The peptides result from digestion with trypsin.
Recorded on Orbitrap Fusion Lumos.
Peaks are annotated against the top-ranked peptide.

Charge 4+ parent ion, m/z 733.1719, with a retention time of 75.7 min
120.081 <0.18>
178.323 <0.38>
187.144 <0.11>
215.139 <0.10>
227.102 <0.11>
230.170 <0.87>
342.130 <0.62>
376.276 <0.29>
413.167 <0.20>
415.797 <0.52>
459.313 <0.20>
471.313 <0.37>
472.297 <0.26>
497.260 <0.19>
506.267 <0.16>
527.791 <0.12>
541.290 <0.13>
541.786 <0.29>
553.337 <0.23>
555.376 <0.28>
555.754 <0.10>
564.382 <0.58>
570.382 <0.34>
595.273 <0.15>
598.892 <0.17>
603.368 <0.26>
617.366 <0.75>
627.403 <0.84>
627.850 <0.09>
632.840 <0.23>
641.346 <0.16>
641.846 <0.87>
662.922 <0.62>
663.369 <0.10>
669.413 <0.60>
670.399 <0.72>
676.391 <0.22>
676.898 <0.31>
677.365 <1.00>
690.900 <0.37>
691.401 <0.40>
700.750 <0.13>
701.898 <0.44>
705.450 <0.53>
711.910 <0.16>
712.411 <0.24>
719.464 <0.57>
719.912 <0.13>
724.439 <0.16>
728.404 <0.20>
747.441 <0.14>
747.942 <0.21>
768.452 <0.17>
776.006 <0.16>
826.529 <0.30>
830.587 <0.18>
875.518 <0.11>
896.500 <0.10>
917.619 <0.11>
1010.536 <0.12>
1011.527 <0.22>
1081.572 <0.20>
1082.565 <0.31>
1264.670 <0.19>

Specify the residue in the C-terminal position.
It is lysine (K).

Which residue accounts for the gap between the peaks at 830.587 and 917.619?
Gap: 87.032 | Match: serine (S) | Residue mass: 87.032

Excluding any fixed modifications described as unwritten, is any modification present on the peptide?
Yes; a TMT 6/10/11-plex tag on the N-terminus, phosphorylation on S15, a TMT 6/10/11-plex tag on K20 and a TMT 6/10/11-plex tag on K21.

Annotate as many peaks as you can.
y(1) 376.28 | y(3) 830.59 | y(3)^2+ 415.80 | y(4) 917.62 | y(4)^2+ 459.31 | y(6)^2+ 564.38 | y(8)^2+ 676.39 | y(9)^2+ 711.91 | y(10)^2+ 768.45 | y(12)^2+ 875.52 | b(2) 471.31 | b(4) 669.41 | b(7) 1010.54 | b(8) 1081.57 | y(6)-H2O^2+ 555.38 | y(7)-H3PO4^2+ 598.89 | y(8)-H3PO4^2+ 627.40 | y(9)-H3PO4^2+ 662.92 | y(10)-H3PO4^2+ 719.46 | y(11)-H3PO4^2+ 776.01 | y(12)-H3PO4^2+ 826.53 | b(10)-NH3 1264.67 | internal-PED 342.13 | internal-PEDA 413.17 | cleaved tag 230.17 | y(8)^2+ M+1 676.90 | y(9)^2+ M+1 712.41

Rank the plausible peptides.
[TMT6plex]-QIPTPEDAVTILAGS[Phospho]PLSPK[TMT6plex]K[TMT6plex]
How sure: very high

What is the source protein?
Nascent polypeptide-associated complex subunit alpha, muscle-specific form (Naca, P70670), residues 1160 to 1180.

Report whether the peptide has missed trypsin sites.
1 altogether: after K20.

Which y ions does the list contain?
y1, y3, y4, y6, y8, y9, y10 and y12.